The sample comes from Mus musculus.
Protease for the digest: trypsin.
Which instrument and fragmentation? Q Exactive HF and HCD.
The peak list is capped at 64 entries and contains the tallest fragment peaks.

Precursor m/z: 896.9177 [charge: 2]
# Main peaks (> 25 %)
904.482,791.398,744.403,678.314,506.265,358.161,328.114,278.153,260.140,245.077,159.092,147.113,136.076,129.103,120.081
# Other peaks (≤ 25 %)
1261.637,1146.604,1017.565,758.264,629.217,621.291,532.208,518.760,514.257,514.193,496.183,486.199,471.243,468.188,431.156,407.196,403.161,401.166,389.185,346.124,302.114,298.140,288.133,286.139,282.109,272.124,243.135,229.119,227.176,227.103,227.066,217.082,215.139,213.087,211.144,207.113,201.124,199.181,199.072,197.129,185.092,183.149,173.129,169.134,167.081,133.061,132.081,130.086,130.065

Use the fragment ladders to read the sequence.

Precursor m/z = 896.9177, charge = 2+, neutral mass = 1791.821 Da.

The y series is read from the C-terminus and starts from water plus a proton (19.018):
y1 147.113: +128.095 = K
y2 278.153: +131.040 = M
y3 407.196: +129.043 = E
y4 506.265: +99.069 = V
y5 621.291: +115.026 = D
y6 678.314: +57.023 = G
y7 791.398: +113.084 = L/I
y8 904.482: +113.084 = L/I
y9 1017.565: +113.083 = L/I
y10 1146.604: +129.039 = E
y11 1261.637: +115.033 = D
From the last y ion up to MH+: 531.19 = an unresolved gap

Series: b; read from: N-terminus; start: a proton (1.007):
b2 245.077: +244.070 = possibly D + E, or M(+15.99) + P
b3 346.124: +101.047 = T
b4 532.208: +186.084 = W

Partial sequence: [244.070 Da]TWDELLLGDVEMK. Any L could be I.

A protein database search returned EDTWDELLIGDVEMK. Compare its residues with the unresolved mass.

244.070 Da is ED, whose residues add up to 244.070.
The peptide's calculated mass is 1791.824 Da.

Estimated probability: 0.99
Fragment ions: y1-H2O 129.103; y1-NH3 130.086; y1 147.113; imm. W 159.092; int(LL-CO) 199.181; int(VE-CO) 201.124; int(EL-CO) 215.139; a2 217.082; b2-H2O 227.066; int(LL) 227.176; int(VE) 229.119; int(EL) 243.135; b2 245.077; int(TW-CO) 260.140; int(GDV) 272.124; y2 278.153; int(IGD) 286.139; int(TW) 288.133; int(WD) 302.114; b3-H2O 328.114; b3 346.124; int(DEL) 358.161; y3-H2O 389.185; int(GDVE) 401.166; int(DTW) 403.161; y3 407.196; int(WDE) 431.156; int(DELL) 471.243; y4 506.265; b4-H2O 514.193; b4 532.208; y5 621.291; b5-H2O 629.217; y6 678.314; b6-H2O 758.264; y7 791.398; y8 904.482; y9 1017.565; y10 1146.604; y11 1261.637